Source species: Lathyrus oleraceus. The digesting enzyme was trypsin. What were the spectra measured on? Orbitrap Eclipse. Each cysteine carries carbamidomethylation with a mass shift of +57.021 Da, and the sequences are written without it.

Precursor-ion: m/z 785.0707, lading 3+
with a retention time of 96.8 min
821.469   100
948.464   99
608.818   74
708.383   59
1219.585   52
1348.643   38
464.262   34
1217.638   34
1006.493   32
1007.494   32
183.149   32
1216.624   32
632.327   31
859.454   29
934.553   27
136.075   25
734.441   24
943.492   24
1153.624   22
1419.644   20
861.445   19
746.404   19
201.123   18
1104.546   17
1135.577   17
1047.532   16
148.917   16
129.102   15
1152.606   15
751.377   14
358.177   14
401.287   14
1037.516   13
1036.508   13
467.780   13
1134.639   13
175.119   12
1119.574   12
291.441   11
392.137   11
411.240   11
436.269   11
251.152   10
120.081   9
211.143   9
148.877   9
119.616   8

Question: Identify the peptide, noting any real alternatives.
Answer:
1. HLNVPFIIAEN[Deamidated]GVSDETDLIR 99%

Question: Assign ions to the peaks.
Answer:
y(1) 175.119
y(3) 401.287
y(6) 746.404
y(8) 948.464
y(9) 1047.532
y(10) 1104.546
y(11) 1219.585
y(13) 1419.644
b(2) 251.152
b(4) 464.262
b(6) 708.383
b(7) 821.469
b(7)(2+) 411.240
b(8) 934.553
b(8)(2+) 467.780
b(10) 1134.639
a(4) 436.269
F immonium 120.081